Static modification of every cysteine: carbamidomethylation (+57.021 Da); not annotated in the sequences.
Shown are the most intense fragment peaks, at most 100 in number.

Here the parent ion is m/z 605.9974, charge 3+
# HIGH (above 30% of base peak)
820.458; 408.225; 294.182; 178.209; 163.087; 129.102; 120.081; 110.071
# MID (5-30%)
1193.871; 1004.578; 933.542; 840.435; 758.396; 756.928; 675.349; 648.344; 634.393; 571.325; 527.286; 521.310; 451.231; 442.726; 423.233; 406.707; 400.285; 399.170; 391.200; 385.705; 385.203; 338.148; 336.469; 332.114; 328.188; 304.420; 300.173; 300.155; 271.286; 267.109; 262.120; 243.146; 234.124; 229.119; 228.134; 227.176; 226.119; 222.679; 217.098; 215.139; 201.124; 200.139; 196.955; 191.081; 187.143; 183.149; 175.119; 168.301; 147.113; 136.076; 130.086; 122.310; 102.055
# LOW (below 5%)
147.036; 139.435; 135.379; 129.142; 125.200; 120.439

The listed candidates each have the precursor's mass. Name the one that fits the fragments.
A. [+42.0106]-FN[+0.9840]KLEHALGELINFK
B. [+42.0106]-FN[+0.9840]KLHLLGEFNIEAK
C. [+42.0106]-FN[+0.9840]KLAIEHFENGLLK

A

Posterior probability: 85%
Runners-up: [+42.0106]-FNKLEHALGELINFK via the M+1 peak 5%
Annotated peaks (first sequence): [(102.06, "E immonium"), (110.07, "H immonium"), (120.08, "F immonium"), (129.10, "y1-H2O"), (130.09, "y1-NH3"), (147.11, "y1"), (200.14, "internal-IN-CO"), (227.18, "internal-LI"), (228.13, "internal-IN"), (234.12, "internal-NF-CO"), (262.12, "internal-NF"), (267.11, "internal-EH"), (294.18, "y2"), (300.16, "internal-LGE"), (338.15, "internal-EHA"), (391.20, "y3-NH3"), (406.71, "b6++"), (408.23, "y3"), (451.23, "internal-LEHA"), (521.31, "y4"), (571.33, "y10++"), (634.39, "y5"), (648.34, "b11++"), (820.46, "y7"), (933.54, "y8"), (1004.58, "y9")]